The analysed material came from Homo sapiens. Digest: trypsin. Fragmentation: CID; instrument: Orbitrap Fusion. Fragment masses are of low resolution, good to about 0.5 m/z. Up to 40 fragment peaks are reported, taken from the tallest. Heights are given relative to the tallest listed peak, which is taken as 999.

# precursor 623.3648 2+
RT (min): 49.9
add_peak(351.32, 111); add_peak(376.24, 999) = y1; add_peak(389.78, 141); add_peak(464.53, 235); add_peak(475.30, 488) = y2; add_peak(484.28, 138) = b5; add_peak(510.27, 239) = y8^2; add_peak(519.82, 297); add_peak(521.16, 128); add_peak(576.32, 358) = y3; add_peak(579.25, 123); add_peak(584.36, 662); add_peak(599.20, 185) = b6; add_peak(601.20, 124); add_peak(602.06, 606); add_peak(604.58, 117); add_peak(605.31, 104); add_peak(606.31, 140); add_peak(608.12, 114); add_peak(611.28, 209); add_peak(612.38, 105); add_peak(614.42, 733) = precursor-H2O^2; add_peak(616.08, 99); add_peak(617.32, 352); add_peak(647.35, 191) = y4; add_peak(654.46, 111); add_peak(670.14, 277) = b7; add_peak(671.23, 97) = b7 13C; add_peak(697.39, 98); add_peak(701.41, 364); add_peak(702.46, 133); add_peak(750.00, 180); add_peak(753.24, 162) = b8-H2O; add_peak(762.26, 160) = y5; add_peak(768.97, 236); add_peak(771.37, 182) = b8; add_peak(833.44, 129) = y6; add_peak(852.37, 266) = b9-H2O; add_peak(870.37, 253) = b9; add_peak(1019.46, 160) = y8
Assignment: IIADADATVK[TMT6plex] (prob. 99%)
PTMs: a TMT 6/10/11-plex tag on K10
Calculated monoisotopic mass: 1244.7179 Da
Precursor mass error: -2.3 ppm
Intensity explained: 51%
Backbone bonds with an ion: 7 of 9
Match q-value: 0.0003
Protein's organism: Homo sapiens
Precursor neutral mass: 1244.715 Da
Residues the ladder does not order: A3-D4